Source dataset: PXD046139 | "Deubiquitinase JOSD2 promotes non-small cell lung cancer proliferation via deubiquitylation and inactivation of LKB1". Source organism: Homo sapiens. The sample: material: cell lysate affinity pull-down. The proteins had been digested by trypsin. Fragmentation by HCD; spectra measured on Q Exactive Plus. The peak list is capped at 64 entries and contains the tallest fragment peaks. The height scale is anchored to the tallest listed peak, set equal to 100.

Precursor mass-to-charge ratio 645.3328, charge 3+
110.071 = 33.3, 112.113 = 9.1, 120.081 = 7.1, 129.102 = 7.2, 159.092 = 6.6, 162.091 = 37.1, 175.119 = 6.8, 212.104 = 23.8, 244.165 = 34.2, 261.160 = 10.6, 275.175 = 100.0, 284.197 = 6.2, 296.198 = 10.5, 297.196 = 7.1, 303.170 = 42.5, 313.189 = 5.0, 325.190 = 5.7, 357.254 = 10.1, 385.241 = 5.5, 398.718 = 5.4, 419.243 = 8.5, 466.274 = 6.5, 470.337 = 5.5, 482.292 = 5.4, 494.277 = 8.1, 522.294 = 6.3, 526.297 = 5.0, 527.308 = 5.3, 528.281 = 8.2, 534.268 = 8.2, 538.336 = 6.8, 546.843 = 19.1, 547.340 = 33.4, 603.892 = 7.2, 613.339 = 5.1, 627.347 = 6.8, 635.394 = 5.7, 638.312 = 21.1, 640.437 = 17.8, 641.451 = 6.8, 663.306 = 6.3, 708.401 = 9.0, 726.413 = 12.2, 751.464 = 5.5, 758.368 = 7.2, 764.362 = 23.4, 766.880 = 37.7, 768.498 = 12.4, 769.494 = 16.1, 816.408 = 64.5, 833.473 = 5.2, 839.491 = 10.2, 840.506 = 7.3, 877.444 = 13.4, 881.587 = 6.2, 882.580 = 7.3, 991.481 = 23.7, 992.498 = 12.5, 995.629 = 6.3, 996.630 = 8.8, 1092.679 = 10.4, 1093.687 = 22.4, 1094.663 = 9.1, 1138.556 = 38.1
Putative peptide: [Delta:H(2)C(2)]-LYVGSLHFNITEDMLR, moderate, 75%
Neutral mass: 1932.977 Da
Assigned peaks:
mz,ion
175.12,y1 +R
419.24,y3 +ML
534.27,y4 +D
663.31,y5 +E
764.36,y6 +T
877.44,y7 +I
991.48,y8 +N
1138.56,y9 +F
638.31,y10++ +H
766.88,y13++ +GSL
816.41,y14++ +V
303.17,b2 +[Delta:H(2)C(2)]-LY
398.72,b7++
758.37,b13++
528.28,b5-H2O
627.35,b11-H2O++
112.11,a1
275.18,a2
110.07,immonium H
120.08,immonium F